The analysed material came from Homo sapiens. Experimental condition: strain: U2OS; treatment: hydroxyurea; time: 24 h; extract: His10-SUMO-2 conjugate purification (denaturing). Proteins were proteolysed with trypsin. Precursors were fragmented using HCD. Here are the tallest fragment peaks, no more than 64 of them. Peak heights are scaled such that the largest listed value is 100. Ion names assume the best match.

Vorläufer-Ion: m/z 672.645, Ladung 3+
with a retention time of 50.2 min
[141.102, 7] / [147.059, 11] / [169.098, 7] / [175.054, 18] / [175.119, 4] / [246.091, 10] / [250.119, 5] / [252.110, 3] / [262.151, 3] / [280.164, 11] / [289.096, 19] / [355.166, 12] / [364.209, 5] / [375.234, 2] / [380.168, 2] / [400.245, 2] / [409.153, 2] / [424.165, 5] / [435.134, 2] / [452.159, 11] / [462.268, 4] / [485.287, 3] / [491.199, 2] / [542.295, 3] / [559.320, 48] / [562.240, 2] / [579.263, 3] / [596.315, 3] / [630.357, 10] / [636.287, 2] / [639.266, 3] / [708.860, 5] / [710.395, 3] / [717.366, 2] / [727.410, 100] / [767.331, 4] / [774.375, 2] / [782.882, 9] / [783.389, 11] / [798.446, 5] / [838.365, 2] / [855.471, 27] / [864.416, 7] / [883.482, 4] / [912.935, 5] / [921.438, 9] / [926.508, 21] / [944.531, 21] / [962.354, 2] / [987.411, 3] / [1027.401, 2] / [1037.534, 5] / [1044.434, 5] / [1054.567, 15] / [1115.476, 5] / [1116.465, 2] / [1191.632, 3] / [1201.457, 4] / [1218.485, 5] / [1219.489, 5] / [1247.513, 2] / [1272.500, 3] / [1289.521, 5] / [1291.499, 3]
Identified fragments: 727.410 [y7] | 559.320 [y5] | 855.471 [y9] | 926.508 [y10] | 289.096 [b2] | 175.054 [b1] | 1054.567 [y11] | 280.164 [y5^2] | 147.059 [a1] | 783.389 [y15^2 13C] | 452.159 [b3] | 630.357 [y6] | 921.438 [y17^2] | 782.882 [y15^2] | 864.416 [y16^2] | 141.102 [internal-AP-28] | 169.098 [internal-AP] | 424.165 [a3] | 798.446 [y8] | 1037.534 [y11-17] | 1219.489 [b10 13C] | 1218.485 [b10] | 708.860 [y14-17^2] | 364.209 [y7^2] | 1289.521 [b11] | 912.935 [y17-17^2] | 175.119 [y1] | 1201.457 [b10-17] | 462.268 [y4] | 1191.632 [y12] | 596.315 [y12^2] | 542.295 [y5-17] | 1272.500 [b11-17] | 252.110 [internal-NH] | 262.151 [y2] | 774.375 [y15-17^2] | 962.354 [b7] | 380.168 [internal-QNH] | 717.366 [y14^2] | 409.153 [internal-NYM] | 435.134 [b3-17] | 375.234 [y3]
Possible identities:
1. (carb)-MNYMQNHQAGAPAPSLSR 99%
Mods: carbamylation on the N-terminus
Molecular formula: C83H130N28O27S2
Theoretical neutral mass: 2014.9102 Da
Bonds covered: 16 of 17
Protein's organism: Homo sapiens
Order not fixed by the main ion series: Q5-N6